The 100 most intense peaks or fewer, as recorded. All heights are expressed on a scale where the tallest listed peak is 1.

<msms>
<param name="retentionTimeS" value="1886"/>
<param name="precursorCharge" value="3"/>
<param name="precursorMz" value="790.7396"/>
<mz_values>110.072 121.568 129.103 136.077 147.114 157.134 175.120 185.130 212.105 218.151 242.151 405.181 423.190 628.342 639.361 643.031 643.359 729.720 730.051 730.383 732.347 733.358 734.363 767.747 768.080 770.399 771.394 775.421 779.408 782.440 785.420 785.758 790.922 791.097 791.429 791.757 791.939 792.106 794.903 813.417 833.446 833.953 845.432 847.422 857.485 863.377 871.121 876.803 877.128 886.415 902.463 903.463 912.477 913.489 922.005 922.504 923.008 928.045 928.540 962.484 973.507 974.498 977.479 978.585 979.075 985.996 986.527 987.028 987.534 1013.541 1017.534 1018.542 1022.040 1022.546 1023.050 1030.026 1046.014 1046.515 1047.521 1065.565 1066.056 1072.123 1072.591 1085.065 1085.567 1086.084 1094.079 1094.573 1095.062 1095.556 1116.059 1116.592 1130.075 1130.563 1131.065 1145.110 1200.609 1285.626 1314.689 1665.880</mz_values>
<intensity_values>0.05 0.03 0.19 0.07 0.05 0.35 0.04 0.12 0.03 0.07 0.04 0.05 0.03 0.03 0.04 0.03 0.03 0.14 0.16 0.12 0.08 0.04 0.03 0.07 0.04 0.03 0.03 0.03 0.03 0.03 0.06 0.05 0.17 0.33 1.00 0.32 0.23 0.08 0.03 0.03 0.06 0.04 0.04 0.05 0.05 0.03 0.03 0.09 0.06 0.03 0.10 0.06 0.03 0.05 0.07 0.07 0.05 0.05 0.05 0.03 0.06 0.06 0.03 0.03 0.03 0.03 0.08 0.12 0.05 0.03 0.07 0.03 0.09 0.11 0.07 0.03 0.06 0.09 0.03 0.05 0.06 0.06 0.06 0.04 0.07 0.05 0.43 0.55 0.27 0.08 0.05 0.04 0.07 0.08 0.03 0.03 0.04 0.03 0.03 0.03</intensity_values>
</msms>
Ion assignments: 175.120 (y(1) +R); 732.347 (y(6)); 845.432 (y(7) +L); 902.463 (y(8) +G); 973.507 (y(9) +A); 628.342 (b(6)); 813.417 (b(8) +GQ); 912.477 (b(9) +V); 977.479 (b(19)^2+); 770.399 (y(14)-H2O^2+); 903.463 (y(8) isotope)
Potential peptides: {"ASDVVRGQVEQDLAGLGEEELR": "very likely, 90%"}
Modified residues: none | Chemical formula: C98H164N30O38 | Calculated monoisotopic mass: 2369.1823 Da | Precursor error: +6.2 ppm | Share of listed intensity explained: 6% | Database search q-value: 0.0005 | From protein: Triosephosphate isomerase (tpiA, A0A8S0WVL2) | Protein's organism: Acididesulfobacillus acetoxydans | Stretches of unproven order: A1-R6, G7-Q8, E10-L13, G17-E19, E20-L21

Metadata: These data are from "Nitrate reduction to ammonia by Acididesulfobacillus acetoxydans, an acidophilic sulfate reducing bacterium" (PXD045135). Sample from Acididesulfobacillus acetoxydans. The sample: strain: DSM 29876; material: cells; medium: anoxic basal medium with glycerol and yeast extract; time: mid-exponential phase; treatment: sulfate as electron acceptor (20 mM sulfate). Digestion of the proteins employed trypsin. Data were collected with HCD fragmentation on Orbitrap Exploris 480.